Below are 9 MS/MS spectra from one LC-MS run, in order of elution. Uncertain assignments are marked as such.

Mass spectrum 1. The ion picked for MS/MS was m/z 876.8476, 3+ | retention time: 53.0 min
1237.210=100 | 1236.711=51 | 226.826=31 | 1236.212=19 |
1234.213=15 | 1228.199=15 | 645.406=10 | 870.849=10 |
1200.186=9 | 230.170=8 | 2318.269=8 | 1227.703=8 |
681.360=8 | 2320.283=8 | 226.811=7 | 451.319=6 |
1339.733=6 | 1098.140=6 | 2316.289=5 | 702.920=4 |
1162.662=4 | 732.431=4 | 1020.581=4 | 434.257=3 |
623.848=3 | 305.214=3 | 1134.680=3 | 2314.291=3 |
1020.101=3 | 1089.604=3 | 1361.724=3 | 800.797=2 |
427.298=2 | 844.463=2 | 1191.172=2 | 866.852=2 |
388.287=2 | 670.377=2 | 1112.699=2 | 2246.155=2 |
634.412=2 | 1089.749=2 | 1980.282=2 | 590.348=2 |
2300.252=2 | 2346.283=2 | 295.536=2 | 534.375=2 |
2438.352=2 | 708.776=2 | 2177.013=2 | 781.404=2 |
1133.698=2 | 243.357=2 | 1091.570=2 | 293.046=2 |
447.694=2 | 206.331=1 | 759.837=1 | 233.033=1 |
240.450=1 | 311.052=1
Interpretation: (tmtpro)-EGVSK(tmtpro)DDAEALK(tmtpro)K(tmtpro) plus a sodium ion in place of a proton (+21.982 Da), site not determined, probability 0.40 or none of these, probability 0.60
Interpreted peaks: 451.319 y1; 534.375 y4++; 645.406 y6++; 702.920 y7++; 1020.101 y10++; 1098.140 y12++; 732.431 y12+++; 434.257 b1; 590.348 b3; 1339.733 b7; 670.377 b7++; 781.404 b9++; 1089.604 b12++; 870.849 p-H2O+++; 305.214 whole tag

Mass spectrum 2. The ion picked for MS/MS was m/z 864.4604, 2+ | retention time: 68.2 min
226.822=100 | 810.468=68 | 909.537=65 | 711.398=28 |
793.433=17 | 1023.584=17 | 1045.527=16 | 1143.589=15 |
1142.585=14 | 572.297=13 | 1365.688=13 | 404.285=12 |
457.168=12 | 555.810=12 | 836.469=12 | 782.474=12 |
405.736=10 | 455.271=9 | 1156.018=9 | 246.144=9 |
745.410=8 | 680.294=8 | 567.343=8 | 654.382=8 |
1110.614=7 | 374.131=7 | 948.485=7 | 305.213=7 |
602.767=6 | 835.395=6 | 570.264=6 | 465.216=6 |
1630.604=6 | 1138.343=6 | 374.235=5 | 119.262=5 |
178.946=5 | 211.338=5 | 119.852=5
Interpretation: (tmtpro)-VYSGVVNSGDTVLN, probability 0.99
Calculated monoisotopic mass: 1726.9062 Da | Precursor mass error: +0.0 ppm | Explained intensity: 45% | Backbone bonds with an ion: 9 of 13 | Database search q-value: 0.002 | Termini: one end was not made by the enzyme | Residues the ladder does not order: G9-V12, L13-N14
Interpreted peaks: 246.144 y2; 404.285 b1; 567.343 b2; 654.382 b3; 711.398 b4; 810.468 b5; 909.537 b6; 1023.584 b7; 1110.614 b8; 1365.688 b11-H2O; 782.474 a5; 374.131 int NSGD; 305.213 whole tag

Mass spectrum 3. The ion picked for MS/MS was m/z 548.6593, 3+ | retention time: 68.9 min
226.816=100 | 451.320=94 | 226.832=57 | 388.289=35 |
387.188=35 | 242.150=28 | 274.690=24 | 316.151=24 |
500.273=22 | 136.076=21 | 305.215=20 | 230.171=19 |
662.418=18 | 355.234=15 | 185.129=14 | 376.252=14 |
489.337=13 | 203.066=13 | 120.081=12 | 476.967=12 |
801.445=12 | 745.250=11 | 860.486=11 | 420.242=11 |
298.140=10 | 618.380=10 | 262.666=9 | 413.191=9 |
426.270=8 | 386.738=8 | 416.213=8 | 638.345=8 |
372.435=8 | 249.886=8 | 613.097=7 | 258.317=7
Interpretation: SDIALIQIQNPK(tmtpro), probability 0.99
Calculated monoisotopic mass: 1642.9579 Da | Precursor mass error: -1.1 ppm | Explained intensity: 39% | Backbone bonds with an ion: 7 of 11 | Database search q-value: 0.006 | Residues the ladder does not order: S1-D2, I6-Q9
Interpreted peaks: 451.320 y1; 274.690 y2++; 662.418 y3; 203.066 b2; 316.151 b3; 387.188 b4; 500.273 b5; 298.140 b3-H2O; 355.234 int LIQ; 426.270 int ALIQ; 305.215 whole tag

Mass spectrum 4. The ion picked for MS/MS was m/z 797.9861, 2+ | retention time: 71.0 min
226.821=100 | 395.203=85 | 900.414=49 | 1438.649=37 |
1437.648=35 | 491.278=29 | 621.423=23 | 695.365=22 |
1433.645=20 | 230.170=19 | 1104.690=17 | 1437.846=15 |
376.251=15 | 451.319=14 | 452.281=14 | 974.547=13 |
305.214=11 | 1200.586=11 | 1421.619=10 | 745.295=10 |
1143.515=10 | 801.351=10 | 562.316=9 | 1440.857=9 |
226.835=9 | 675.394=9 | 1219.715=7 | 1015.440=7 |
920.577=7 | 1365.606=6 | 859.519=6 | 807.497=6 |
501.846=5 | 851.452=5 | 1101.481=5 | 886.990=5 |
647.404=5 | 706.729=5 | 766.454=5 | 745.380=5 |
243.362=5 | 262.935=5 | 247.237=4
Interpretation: (tmtpro)-AN(deam)ALLADGLK(tmtpro), probability 0.99
Calculated monoisotopic mass: 1593.9587 Da | Precursor mass error: -0.7 ppm | Explained intensity: 26% | Backbone bonds with an ion: 8 of 9 | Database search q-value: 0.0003 | Residues the ladder does not order: G8-L9
Interpreted peaks: 451.319 y1; 621.423 y3; 807.497 y5; 920.577 y6; 1104.690 y8; 1219.715 y9; 376.251 b1; 491.278 b2; 562.316 b3; 675.394 b4; 859.519 b6; 974.547 b7; 452.281 y6-NH3++; 647.404 a4; 305.214 whole tag

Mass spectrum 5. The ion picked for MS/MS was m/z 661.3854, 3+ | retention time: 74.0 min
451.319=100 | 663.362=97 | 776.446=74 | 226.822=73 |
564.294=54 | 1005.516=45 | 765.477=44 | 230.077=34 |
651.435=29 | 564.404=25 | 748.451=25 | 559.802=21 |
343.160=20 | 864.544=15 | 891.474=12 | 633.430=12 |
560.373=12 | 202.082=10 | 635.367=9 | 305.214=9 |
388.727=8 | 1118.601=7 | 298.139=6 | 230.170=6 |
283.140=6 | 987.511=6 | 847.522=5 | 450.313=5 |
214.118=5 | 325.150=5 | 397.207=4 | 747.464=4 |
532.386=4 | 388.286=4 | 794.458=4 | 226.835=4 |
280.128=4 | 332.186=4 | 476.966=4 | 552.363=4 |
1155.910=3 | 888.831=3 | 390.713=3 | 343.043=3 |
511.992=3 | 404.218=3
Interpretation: (tmtpro)-SGDVLN(deam)NIVNSIK(tmtpro), probability 0.98
Calculated monoisotopic mass: 1981.1341 Da | Precursor mass error: +0.1 ppm | Explained intensity: 77% | Backbone bonds with an ion: 10 of 12 | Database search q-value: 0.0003 | Residues the ladder does not order: S1-D3
Interpreted peaks: 451.319 y1; 564.404 y2; 651.435 y3; 765.477 y4; 864.544 y5; 564.294 b3; 663.362 b4; 776.446 b5; 891.474 b6; 1005.516 b7; 1118.601 b8; 633.430 y3-H2O; 747.464 y4-H2O; 748.451 y4-NH3; 847.522 y5-NH3; 987.511 b7-H2O; 635.367 a4; 202.082 int NS; 214.118 int VN; 230.077 int N(deam)N; 343.160 int LN(deam)N; 305.214 whole tag

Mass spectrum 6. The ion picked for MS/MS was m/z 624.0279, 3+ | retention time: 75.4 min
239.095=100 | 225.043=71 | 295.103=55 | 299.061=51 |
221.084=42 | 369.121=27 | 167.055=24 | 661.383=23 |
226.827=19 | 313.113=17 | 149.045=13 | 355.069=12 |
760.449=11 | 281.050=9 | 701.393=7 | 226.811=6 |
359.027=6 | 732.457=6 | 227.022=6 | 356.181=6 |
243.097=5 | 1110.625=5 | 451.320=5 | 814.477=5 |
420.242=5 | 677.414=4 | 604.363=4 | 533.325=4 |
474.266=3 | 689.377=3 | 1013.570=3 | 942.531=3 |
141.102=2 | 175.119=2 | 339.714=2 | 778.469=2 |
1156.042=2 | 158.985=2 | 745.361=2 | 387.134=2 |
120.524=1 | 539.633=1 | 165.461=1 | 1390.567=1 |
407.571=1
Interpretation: (tmtpro)-DIAGVPAQINIAEVR, probability 0.90
Calculated monoisotopic mass: 1869.0645 Da | Precursor mass error: -1.4 ppm | Explained intensity: 14% | Backbone bonds with an ion: 11 of 14 | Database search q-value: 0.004 | Termini: one end was not made by the enzyme | Residues the ladder does not order: N10-I11, A12-V14
Interpreted peaks: 175.119 y1; 474.266 y4; 701.393 y6; 814.477 y7; 942.531 y8; 1013.570 y9; 1110.625 y10; 420.242 b1; 533.325 b2; 604.363 b3; 661.383 b4; 760.449 b5; 732.457 a5

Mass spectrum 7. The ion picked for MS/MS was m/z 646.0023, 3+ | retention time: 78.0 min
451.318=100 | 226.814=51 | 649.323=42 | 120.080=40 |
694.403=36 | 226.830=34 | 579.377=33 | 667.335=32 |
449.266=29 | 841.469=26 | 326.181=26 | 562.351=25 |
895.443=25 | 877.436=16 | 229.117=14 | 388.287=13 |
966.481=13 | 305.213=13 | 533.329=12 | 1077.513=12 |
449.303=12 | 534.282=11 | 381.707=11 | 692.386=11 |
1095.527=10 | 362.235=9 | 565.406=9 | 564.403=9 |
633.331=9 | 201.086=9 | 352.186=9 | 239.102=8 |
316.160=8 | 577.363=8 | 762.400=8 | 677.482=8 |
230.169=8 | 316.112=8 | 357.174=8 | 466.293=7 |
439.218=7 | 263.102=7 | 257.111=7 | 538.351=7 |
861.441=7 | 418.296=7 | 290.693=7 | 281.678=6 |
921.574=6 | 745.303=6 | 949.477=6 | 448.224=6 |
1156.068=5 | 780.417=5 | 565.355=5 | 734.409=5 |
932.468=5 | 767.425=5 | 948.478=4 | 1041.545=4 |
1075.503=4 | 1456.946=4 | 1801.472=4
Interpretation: (tmtpro)-GSW(diox)LDAEFDQK(tmtpro), probability 0.90
Calculated monoisotopic mass: 1934.9871 Da | Precursor mass error: -1.0 ppm | Explained intensity: 59% | Backbone bonds with an ion: 10 of 10 | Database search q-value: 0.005 | Residues the ladder does not order: none
Interpreted peaks: 451.318 y1; 579.377 y2; 694.403 y3; 841.469 y4; 1041.545 y6; 362.235 b1; 449.266 b2; 667.335 b3; 780.417 b4; 895.443 b5; 966.481 b6; 1095.527 b7; 562.351 y2-NH3; 281.678 y2-NH3++; 649.323 b3-H2O; 762.400 b4-H2O; 877.436 b5-H2O; 948.478 b6-H2O; 1077.513 b7-H2O; 201.086 int AE; 229.117 int LD; 263.102 int FD; 316.112 int DAE; 120.080 immonium F; 305.213 whole tag

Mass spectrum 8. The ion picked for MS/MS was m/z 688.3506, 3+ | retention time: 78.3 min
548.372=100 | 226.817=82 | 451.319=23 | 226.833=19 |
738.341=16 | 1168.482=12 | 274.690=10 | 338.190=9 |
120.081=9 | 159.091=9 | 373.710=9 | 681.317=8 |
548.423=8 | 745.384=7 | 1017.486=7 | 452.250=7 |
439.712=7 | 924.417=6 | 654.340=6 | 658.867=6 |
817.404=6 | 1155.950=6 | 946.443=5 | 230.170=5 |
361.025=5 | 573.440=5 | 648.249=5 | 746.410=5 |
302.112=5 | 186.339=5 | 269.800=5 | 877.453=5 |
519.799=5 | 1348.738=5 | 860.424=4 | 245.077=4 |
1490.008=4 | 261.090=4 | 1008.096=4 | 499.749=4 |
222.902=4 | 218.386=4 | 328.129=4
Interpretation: (tmtpro)-M(ox)NN(deam)GWDEFSIPK(tmtpro), probability 0.85 or (tmtpro)-M(ox)N(deam)NGWDEFSIPK(tmtpro), probability 0.15
Calculated monoisotopic mass: 2062.0327 Da | Precursor mass error: -1.3 ppm | Explained intensity: 46% | Backbone bonds with an ion: 7 of 11 | Residues the ladder does not order: N2-N3, D6-E7, F8-I10
Interpreted peaks under the best match: 451.319 y1; 548.372 y2; 274.690 y2++; 452.250 b1; 681.317 b3; 738.341 b4; 924.417 b5; 1168.482 b7; 860.424 b5-CH4SO; 245.077 int DE; 302.112 int WD; 120.081 immonium F; 159.091 immonium W

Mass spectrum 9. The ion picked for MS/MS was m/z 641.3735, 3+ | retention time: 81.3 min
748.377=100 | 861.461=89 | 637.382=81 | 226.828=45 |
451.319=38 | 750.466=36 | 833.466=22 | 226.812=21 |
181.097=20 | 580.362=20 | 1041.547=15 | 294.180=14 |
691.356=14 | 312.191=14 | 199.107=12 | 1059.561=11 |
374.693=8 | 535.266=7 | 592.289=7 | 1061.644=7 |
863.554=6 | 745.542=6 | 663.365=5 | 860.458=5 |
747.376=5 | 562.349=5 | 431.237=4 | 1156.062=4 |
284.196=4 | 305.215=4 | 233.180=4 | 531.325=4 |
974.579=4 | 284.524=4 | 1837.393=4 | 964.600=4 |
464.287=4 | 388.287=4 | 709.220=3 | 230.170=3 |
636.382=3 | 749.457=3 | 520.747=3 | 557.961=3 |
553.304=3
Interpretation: (tmtpro)-DN(deam)GVGIPTILGEK(tmtpro), probability 0.98
Calculated monoisotopic mass: 1921.1017 Da | Precursor mass error: -1.6 ppm | Explained intensity: 79% | Backbone bonds with an ion: 11 of 12 | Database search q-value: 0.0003 | Residues the ladder does not order: D1-N2
Interpreted peaks: 451.319 y1; 580.362 y2; 637.382 y3; 750.466 y4; 863.554 y5; 964.600 y6; 1061.644 y7; 531.325 y7++; 535.266 b2; 592.289 b3; 691.356 b4; 748.377 b5; 861.461 b6; 1059.561 b8; 562.349 y2-H2O; 1041.547 b8-H2O; 663.365 a4; 833.466 a6; 181.097 int PT-H2O; 199.107 int PT; 284.196 int ILG; 294.180 int IPT-H2O; 312.191 int IPT; 305.215 whole tag

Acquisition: The peptides result from digestion with trypsin. Acquisition instrument: Orbitrap Fusion Lumos.